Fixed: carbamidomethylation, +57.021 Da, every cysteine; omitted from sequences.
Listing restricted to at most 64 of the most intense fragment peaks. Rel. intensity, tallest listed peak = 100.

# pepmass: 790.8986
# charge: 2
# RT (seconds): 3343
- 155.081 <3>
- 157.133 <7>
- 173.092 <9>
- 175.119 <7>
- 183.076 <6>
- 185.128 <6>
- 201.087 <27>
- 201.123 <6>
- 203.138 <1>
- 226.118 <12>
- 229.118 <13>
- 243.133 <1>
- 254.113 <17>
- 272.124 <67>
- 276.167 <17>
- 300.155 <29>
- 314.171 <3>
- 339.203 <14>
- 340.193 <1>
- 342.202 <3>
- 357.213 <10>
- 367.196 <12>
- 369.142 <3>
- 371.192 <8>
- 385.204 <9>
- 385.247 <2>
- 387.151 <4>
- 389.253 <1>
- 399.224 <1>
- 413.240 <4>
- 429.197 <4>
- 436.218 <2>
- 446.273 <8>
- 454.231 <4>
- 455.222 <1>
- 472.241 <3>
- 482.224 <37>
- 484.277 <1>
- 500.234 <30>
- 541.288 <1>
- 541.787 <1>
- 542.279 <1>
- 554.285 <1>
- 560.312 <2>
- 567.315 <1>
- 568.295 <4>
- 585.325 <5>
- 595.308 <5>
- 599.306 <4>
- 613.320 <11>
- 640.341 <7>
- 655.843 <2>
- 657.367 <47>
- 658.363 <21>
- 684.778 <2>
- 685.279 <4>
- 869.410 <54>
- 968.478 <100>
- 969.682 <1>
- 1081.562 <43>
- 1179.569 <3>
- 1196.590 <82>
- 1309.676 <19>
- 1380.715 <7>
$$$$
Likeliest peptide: EAALDIVN[-17.0265]DPNGITR, 75% / another sequence or form, 25%
Observed mass: 1579.783 Da
Peak labels:
y1	175.119
y2	276.167
y3	389.253
y4	446.273
y5	560.312
y6	657.367
y8	869.410
y9	968.478
y10	1081.562
y10(2+)	541.288
y11	1196.590
y12	1309.676
y13	1380.715
b2	201.087
b3	272.124
b4	385.204
b5	500.234
b6	613.320
y6-17	640.341
y11-17	1179.569
b2-18	183.076
b3-18	254.113
b4-18	367.196
b5-18	482.224
b6-18	595.308
a2	173.092
a4	357.213
a5	472.241
a6	585.325
int. AL-28	157.133
int. AL	185.128
int. LD-28	201.123
int. LD	229.118
int. ALD	300.155
int. LDI	342.202
int. AALD	371.192
int. ALDI	413.240

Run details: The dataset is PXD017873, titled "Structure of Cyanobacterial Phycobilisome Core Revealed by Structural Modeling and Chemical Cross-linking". Material from Synechocystis sp. PCC 6803 substr. GT-S was analysed. Experimental condition: treatment: BS3 chemical cross-linking. Digestion was done with trypsin. Mass spectrometer used: Q Exactive HF.